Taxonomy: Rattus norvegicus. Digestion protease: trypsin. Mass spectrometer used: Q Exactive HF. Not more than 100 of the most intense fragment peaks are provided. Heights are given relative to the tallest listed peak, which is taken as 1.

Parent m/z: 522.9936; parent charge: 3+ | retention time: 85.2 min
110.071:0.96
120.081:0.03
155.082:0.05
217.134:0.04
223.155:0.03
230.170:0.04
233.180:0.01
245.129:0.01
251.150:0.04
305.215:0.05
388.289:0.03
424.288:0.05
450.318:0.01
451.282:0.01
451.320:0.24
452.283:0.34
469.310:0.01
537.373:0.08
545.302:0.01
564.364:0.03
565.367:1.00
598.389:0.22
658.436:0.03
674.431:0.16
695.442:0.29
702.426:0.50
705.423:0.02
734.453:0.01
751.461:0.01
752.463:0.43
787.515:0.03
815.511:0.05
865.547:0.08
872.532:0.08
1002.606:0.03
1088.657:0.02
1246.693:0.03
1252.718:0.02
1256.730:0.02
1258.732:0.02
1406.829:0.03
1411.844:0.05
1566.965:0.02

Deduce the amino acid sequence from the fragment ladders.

The precursor at m/z 522.9936 with charge 3+ has a neutral mass of 1565.959 Da.

Beginning at water plus a proton (19.018), read the y ions from the C-terminus:
y1 451.320: +432.302 = K(+304.21)
y2 598.389: +147.069 = F
y3 695.442: +97.053 = P
y4 752.463: +57.021 = G
y5 865.547: +113.084 = L/I
y6 1002.606: +137.059 = H
Difference between MH+ and the last y ion: 564.36 = tentatively F + L/I, after taking off the terminal +304.21, order unknown

b series | from N-terminus | start H+ (1.007):
b1 452.283: +451.276 = F with the terminal +304.21
b2 565.367: +113.084 = L/I
b3 702.426: +137.059 = H
b4 815.511: +113.085 = L/I
b5 872.532: +57.021 = G
How far from the last b ion to MH+ minus water? 676.42 = an unresolved gap

Peptide: [TMTpro]-FLHLGPFK[TMTpro] | calculated mass: 1565.958 Da. These steps cannot tell L from I.

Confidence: 99%
Peak labels: b2 at 565.367, Imm-H at 110.071, b3 at 702.426, y4 at 752.463, b1 at 452.283, y3 at 695.442, y1 at 451.320, y2 at 598.389, a3 at 674.431, a2 at 537.373, y5 at 865.547, b5 at 872.532, int(GP) at 155.082, cleaved tag at 305.215, a1 at 424.288, b4 at 815.511, int(PF-CO) at 217.134, int(LH) at 251.150, Imm-F at 120.081, a4 at 787.515, int(LH-CO) at 223.155, y6 at 1002.606, prec at 1566.965, y4-H2O at 734.453, int(PF) at 245.129